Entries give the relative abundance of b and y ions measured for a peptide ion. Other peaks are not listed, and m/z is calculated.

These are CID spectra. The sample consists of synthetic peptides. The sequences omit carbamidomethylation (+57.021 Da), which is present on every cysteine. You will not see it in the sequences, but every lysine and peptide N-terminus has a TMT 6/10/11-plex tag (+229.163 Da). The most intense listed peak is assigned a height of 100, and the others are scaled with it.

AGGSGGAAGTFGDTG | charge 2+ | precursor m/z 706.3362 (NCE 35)
301.207 <5> b1
349.135 <11> y4
496.204 <53> y5
502.282 <11> b4
559.304 <11> b5
597.251 <37> y6
616.325 <11> b6
654.273 <63> y7
687.362 <68> b7
725.310 <42> y8
758.399 <100> b8
796.347 <5> y9
815.421 <26> b9
853.369 <5> y10
910.390 <5> y11
916.469 <95> b10
1063.537 <79> b11
1111.465 <11> y14
1120.558 <21> b12
1235.585 <21> b13

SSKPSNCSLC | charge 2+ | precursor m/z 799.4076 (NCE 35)
292.133 <1> y2
317.202 <3> b1
404.234 <2> b2
473.292 <3> b5²⁺
530.314 <10> b6²⁺
539.195 <2> y4
610.329 <19> b7²⁺
641.310 <3> y9²⁺
653.845 <83> b8²⁺
710.387 <100> b9²⁺
761.492 <29> b3
837.323 <14> y7
945.577 <2> b5
1059.620 <3> b6
1194.581 <2> y8
1281.613 <4> y9
1306.683 <2> b8
1419.767 <2> b9

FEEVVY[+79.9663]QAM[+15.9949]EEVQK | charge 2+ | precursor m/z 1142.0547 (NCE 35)
376.276 <63> y1
377.239 <23> b1
504.334 <23> y2
506.281 <38> b2
540.284 <7> y7²⁺
603.403 <24> y3
604.313 <12> y8²⁺
635.324 <68> b3
725.828 <7> y9²⁺
732.445 <31> y4
734.392 <63> b4
775.362 <11> y10²⁺
824.896 <13> y11²⁺
833.461 <37> b5
861.488 <36> y5
889.418 <29> y12²⁺
953.939 <27> y13²⁺
1008.523 <43> y6
1076.490 <48> b6
1079.560 <100> y7
1204.549 <51> b7
1207.619 <21> y8
1275.586 <23> b8
1422.621 <17> b9
1450.649 <54> y9
1549.717 <23> y10
1551.664 <13> b10
1648.786 <23> y11
1680.707 <16> b11
1777.828 <7> y12
1779.775 <14> b12
1906.871 <7> y13
1907.834 <14> b13

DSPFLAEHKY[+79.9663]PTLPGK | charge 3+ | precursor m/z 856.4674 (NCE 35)
345.197 <25> b1
372.744 <3> y5²⁺
376.276 <37> y1
432.229 <11> b2
433.297 <7> y2
529.282 <6> b3
530.350 <100> y3
563.790 <2> b8²⁺
643.434 <11> y4
676.350 <10> b4
721.415 <24> y8²⁺
742.419 <40> b9²⁺
744.482 <7> y5
789.434 <48> b5
841.534 <68> y6
860.472 <7> b6
863.934 <8> b10²⁺
889.984 <10> y11²⁺
912.460 <3> b11²⁺
946.526 <8> y12²⁺
962.984 <4> b12²⁺
989.514 <34> b7
1019.526 <48> b13²⁺
1068.587 <26> y14²⁺
1084.564 <12> y7
1096.563 <7> b15²⁺
1112.103 <31> y15²⁺
1126.573 <15> b8
1483.831 <3> b9

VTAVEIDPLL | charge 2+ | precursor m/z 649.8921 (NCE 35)
245.186 <3> y2
329.239 <3> b1
342.239 <47> y3
457.266 <33> y4
501.323 <3> b3
570.350 <17> y5
600.392 <15> b4
699.392 <15> y6
729.434 <14> b5
798.461 <1> y7
842.518 <56> b6
957.545 <100> b7
970.546 <3> y9
1167.682 <1> b9

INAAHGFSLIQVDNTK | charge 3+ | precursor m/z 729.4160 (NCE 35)
343.254 <3> b1
368.719 <4> b5²⁺
376.276 <15> y1
397.230 <10> b6²⁺
457.297 <4> b2
467.264 <2> y6²⁺
470.764 <10> b7²⁺
477.323 <11> y2
514.280 <18> b8²⁺
523.806 <1> y7²⁺
528.334 <3> b3
570.822 <21> b9²⁺
591.366 <18> y3
599.371 <9> b4
691.393 <100> b11²⁺
697.398 <5> y10²⁺
706.393 <42> y4
736.430 <6> b5
740.927 <36> b12²⁺
793.452 <1> b6
794.438 <3> y12²⁺
798.441 <29> b13²⁺
805.462 <28> y5
829.957 <1> y13²⁺
855.462 <14> b14²⁺
905.986 <15> b15²⁺
922.497 <1> y15²⁺
933.520 <30> y6
940.520 <2> b7
1027.552 <1> b8
1046.604 <10> y7
1140.636 <2> b9
1159.688 <2> y8
1246.720 <2> y9
1253.720 <3> b10

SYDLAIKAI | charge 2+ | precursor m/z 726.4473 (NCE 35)
317.202 <7> b1
429.305 <2> y6²⁺
480.266 <6> b2
560.397 <28> y3
595.292 <100> b3
625.381 <96> b7²⁺
660.900 <78> b8²⁺
673.481 <18> y4
708.377 <17> b4
744.518 <19> y5
779.414 <27> b5
857.602 <75> y6
892.498 <20> b6
972.629 <11> y7
1135.692 <10> y8

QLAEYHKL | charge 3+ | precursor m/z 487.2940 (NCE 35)
313.713 <39> y3²⁺
358.229 <5> b1
395.245 <64> y4²⁺
459.766 <4> y5²⁺
471.313 <12> b2
489.360 <5> y2
495.285 <4> y6²⁺
542.350 <14> b3
551.827 <2> y7²⁺
626.419 <27> y3
671.393 <100> b4
789.482 <4> y4
834.456 <54> b5

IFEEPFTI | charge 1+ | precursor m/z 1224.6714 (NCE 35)
343.254 <4> b1
477.271 <3> y4
490.323 <16> b2
619.365 <43> b3
748.408 <100> b4
845.461 <5> b5
882.424 <2> y7
992.529 <9> b6
1093.577 <7> b7